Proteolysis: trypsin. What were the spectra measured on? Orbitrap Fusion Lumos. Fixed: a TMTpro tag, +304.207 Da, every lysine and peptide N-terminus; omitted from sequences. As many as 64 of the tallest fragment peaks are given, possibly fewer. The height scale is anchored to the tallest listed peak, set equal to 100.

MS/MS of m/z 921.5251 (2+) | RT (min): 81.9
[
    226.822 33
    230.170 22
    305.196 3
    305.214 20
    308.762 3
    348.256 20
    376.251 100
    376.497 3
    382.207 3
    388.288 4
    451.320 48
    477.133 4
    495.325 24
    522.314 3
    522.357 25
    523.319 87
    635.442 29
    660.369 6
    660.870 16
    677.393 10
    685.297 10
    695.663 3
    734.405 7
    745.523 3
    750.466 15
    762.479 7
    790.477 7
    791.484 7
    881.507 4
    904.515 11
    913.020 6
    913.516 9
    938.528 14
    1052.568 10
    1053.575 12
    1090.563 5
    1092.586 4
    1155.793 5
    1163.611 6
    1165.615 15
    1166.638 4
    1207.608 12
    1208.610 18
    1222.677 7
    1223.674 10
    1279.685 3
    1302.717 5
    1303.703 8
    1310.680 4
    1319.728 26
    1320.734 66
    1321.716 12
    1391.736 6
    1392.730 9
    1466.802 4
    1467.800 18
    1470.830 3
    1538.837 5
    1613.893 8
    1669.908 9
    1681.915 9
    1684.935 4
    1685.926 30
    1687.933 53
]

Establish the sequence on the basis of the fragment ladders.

The precursor, m/z 921.5251 with charge state 2+, has neutral mass 1841.036 Da.

The y-ion series, read from the C-terminus, with a start of 19.018 (water plus a proton):
y1 451.320: +432.302 = K(+304.21)
y2 522.357: +71.037 = A
y3 635.442: +113.085 = L/I
y4 750.466: +115.024 = D
y5 881.507: +131.041 = M
y6 938.528: +57.021 = G
y7 1052.568: +114.040 = N
y9 1222.677: +170.109 = a mass that would fit A + V, or G + L/I
y10 1319.728: +97.051 = P
y11 1466.802: +147.074 = F
What remains between the final y ion and the whole peptide (MH+)? 375.24 = A with the terminal +304.21

b ladder, read from the N-terminal end, beginning with a proton (1.007):
b1 376.251: +375.244 = A with the terminal +304.21
b2 523.319: +147.068 = F
b4 677.393: +154.074 = a mass that would fit G + P
b5 790.477: +113.084 = L/I
b6 904.515: +114.038 = N
b8 1092.586: +188.071 = a mass that would fit G + M, or S + T
b9 1207.608: +115.022 = D
b11 1391.736: +184.128 = a mass that would fit A + L/I
Last b -> MH+ - H2O (whole peptide): 432.30 = K(+304.21)

Given the precursor mass, the b ion at 677.393 and the y ion at 1222.677 break bonds that are 57.02 apart: G

Assigned peptide AFPGLNGMDLAK, theoretical mass 1841.037 Da. The ladders do not distinguish L from I.

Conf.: high
Labelled peaks:
305.214 whole tag
348.256 a1
376.251 b1
382.207 PGLN internal
451.320 y1
495.325 a2
522.357 y2
523.319 b2
635.442 y3
660.369 y10^2
677.393 b4
750.466 y4
762.479 a5
790.477 b5
881.507 y5
904.515 b6
913.020 p-17^2
913.516 p-17^2 isotope
938.528 y6
1052.568 y7
1053.575 y7 isotope
1092.586 b8
1207.608 b9
1222.677 y9
1319.728 y10
1391.736 b11
1392.730 b11 isotope
1466.802 y11